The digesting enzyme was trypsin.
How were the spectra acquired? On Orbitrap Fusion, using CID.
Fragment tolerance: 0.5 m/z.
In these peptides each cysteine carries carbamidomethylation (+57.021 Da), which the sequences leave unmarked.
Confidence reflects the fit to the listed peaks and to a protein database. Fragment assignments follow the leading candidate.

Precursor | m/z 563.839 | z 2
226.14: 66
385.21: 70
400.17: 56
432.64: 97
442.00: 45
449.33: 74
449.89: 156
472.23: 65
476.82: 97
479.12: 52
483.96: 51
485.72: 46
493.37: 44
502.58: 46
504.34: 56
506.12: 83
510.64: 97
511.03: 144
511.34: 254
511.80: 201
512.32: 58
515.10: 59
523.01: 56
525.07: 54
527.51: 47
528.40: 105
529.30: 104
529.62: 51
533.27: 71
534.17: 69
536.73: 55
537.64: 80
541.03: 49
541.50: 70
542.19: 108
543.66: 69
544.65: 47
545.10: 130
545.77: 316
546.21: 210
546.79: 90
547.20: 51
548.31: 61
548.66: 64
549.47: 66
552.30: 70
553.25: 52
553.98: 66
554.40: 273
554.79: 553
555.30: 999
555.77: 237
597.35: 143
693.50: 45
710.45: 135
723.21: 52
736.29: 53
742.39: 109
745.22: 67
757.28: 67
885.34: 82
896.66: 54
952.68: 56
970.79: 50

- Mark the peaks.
  385.21 is b3; 400.17 is y3-NH3; 476.82 is b8++ or y8-H2O++; 555.30 is precursor-H2O++; 597.35 is b5; 693.50 is b6-NH3; 710.45 is b6; 742.39 is y6

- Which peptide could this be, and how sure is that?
  RVEVILNQR [0.99]

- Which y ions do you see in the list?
  y6.

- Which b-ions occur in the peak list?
  b3, b5 and b6.